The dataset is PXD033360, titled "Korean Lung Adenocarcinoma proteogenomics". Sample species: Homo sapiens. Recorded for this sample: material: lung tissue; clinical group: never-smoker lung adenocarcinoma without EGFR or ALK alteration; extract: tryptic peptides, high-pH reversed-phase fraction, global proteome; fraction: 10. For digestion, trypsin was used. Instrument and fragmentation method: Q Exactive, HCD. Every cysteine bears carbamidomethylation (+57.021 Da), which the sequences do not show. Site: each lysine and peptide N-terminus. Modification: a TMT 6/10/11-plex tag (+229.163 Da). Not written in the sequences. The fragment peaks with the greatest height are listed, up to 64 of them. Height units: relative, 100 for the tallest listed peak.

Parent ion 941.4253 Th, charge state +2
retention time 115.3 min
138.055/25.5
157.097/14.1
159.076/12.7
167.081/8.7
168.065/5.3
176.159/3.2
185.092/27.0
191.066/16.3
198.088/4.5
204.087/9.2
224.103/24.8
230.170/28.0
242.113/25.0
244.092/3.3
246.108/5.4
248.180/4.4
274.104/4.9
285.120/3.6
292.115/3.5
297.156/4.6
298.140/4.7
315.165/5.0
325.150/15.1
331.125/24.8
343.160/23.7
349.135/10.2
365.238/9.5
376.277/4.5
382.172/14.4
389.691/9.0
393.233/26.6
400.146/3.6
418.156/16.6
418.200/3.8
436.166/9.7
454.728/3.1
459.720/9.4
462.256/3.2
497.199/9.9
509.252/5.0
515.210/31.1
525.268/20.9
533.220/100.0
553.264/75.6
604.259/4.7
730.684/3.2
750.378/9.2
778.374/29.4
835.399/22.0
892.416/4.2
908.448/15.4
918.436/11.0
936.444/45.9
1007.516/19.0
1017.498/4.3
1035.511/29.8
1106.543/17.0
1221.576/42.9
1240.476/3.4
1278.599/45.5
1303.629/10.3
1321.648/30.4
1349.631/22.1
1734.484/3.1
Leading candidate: YCPQGTVADGAPSGTGD, probability 0.99
Elemental formula: C75[13C]4H121N20[15N]O30S
Monoisotopic mass: 1880.8413 Da
Precursor mass error: -2.8 ppm
Cleavages seen: 14 of 16
Protein match: Calponin-2 (CNN2, Q99439)
Location: 273-289
Species: Homo sapiens
Measured neutral mass: 1880.836 Da
Residues whose order the peaks leave open: P3-Q4, G16-D17
Assigned peaks:
191.066 y(2)
292.115 y(3)
349.135 y(4)
436.166 y(5)
533.220 y(6)
604.259 y(7)
393.233 b(1)
553.264 b(2)
778.374 b(4)
835.399 b(5)
936.444 b(6)
1035.511 b(7)
1106.543 b(8)
1221.576 b(9)
1278.599 b(10)
1349.631 b(11)
274.104 y(3)-H2O
331.125 y(4)-H2O
418.156 y(5)-H2O
515.210 y(6)-H2O
918.436 b(6)-H2O
1017.498 b(7)-H2O
365.238 a(1)
525.268 a(2)
750.378 a(4)
908.448 a(6)
1007.516 a(7)
1321.648 a(11)
157.097 PS-CO internal
159.076 GT internal
167.081 PS-H2O internal
185.092 PS internal
224.103 PSG-H2O internal
242.113 PSG internal
244.092 ADG internal
246.108 SGT internal
343.160 VADG internal
230.170 cleaved tag